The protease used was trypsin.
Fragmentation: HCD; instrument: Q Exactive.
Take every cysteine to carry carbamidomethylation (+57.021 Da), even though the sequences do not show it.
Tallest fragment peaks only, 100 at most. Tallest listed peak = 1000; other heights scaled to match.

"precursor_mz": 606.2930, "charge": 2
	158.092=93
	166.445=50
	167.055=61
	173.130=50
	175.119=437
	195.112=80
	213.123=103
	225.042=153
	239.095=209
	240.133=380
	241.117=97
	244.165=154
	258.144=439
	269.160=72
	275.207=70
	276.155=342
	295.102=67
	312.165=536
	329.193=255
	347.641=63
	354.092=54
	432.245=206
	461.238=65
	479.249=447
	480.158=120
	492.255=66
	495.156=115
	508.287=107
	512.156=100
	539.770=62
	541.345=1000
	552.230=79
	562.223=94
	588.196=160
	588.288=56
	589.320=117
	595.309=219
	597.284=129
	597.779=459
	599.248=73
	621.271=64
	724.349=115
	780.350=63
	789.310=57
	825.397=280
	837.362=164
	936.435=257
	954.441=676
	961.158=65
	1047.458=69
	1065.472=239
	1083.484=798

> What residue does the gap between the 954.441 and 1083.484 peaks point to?
The spacing of 129.043 matches glutamate (E), whose residue mass is 129.043.

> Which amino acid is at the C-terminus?
K, that is, lysine.

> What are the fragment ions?
276.155 [y2 +EK]; 432.245 [y4 +GV]; 595.309 [y5 +Y]; 724.349 [y6 +E]; 825.397 [y7 +T]; 954.441 [y8 +E]; 1083.484 [y9 +E]; 258.144 [b2 +KE]; 837.362 [b7]; 936.435 [b8 +V]; 1065.472 [b9 +E]; 240.133 [b2-H2O]; 241.117 [b2-NH3]; 1047.458 [b9-H2O]; 597.284 [precursor-H2O^2+]; 597.779 [precursor-NH3^2+]

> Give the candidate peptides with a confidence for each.
KEETEYGVEK (99%)

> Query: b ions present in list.
b2, b7, b8 and b9.